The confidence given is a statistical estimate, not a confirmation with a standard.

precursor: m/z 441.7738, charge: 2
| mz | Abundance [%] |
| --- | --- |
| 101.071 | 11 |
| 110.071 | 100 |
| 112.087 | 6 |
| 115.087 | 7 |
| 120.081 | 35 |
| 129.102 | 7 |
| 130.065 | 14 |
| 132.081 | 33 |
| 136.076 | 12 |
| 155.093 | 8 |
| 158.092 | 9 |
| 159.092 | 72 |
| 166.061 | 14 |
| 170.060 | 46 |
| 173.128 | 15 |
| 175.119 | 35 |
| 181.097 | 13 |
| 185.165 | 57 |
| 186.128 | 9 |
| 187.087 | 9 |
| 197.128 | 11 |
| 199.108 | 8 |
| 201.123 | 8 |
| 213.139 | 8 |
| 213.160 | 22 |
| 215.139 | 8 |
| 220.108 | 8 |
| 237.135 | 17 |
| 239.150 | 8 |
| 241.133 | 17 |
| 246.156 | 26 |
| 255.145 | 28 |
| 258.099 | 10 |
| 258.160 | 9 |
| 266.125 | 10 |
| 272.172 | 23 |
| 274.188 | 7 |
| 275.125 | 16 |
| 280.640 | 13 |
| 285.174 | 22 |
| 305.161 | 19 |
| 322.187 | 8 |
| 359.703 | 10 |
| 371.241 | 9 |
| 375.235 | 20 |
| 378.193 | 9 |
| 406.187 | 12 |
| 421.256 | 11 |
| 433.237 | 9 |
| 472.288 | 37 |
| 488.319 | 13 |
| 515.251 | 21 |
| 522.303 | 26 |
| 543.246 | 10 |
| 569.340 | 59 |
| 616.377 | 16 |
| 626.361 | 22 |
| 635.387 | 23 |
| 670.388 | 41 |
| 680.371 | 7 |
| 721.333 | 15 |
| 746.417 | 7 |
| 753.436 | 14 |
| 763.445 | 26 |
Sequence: VITPTVPR (very high, 99%)
Chemical formula: C40H71N11O11
Monoisotopic mass: 881.5335 Da
Matched intensity: 28%
Backbone bonds with an ion: 6 of 7
Neutral mass: 881.533 Da
Order not fixed by the main ion series: V1-I2
Identified fragments:
y1 175.119
y2 272.172
y3 371.241
y4 472.288
y5 569.340
y5²⁺ 285.174
y6 670.388
b2 213.160
y1-NH3 158.092
y2-NH3 255.145
a2 185.165
imm(R-NH3) 112.087

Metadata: Organism(s): Scylla paramamosain. Proteins were cut into peptides with trypsin. Data were collected with HCD fragmentation on Orbitrap Fusion Lumos.